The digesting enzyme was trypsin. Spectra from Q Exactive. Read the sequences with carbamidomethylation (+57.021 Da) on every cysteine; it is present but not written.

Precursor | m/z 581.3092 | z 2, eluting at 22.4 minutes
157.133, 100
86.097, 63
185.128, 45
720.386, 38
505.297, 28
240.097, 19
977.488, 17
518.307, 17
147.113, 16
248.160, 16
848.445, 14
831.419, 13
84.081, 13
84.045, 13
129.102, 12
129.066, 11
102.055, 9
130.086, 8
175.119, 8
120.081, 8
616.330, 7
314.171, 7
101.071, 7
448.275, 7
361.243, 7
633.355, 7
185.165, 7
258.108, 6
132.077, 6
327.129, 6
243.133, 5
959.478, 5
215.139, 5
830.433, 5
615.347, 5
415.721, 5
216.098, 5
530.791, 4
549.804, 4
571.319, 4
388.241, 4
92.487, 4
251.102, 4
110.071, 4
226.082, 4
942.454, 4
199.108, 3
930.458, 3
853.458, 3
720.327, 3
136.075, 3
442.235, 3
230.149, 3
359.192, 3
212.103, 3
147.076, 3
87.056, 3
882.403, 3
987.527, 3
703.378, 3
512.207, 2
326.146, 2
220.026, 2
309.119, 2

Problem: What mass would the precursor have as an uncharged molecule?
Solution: The m/z less the proton mass (1.00728), all multiplied by 2, is 1160.604 Da.

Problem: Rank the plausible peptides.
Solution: ALEQSQGSLTK (near certain, 99%)

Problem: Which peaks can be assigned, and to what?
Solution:
Imm-E-H2O	84.05
Imm-K-NH3	84.08
Imm-L/I	86.10
Imm-Q	101.07
Imm-E	102.06
y1-H2O	129.10
y1-NH3	130.09
y1	147.11
a2	157.13
b2	185.13
LT internal	215.14
QS internal	216.10
y2-H2O	230.15
EQ-H2O internal	240.10
LE internal	243.13
y2	248.16
EQ internal	258.11
b3	314.17
GSLT internal	359.19
y3	361.24
y8-H2O(2+)	415.72
y4	448.28
y5	505.30
y6-H2O	615.35
y6-NH3	616.33
y6	633.36
y7	720.39
y8-H2O	830.43
y8-NH3	831.42
y8	848.45
y9-H2O	959.48
y9	977.49

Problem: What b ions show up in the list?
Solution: b2 and b3.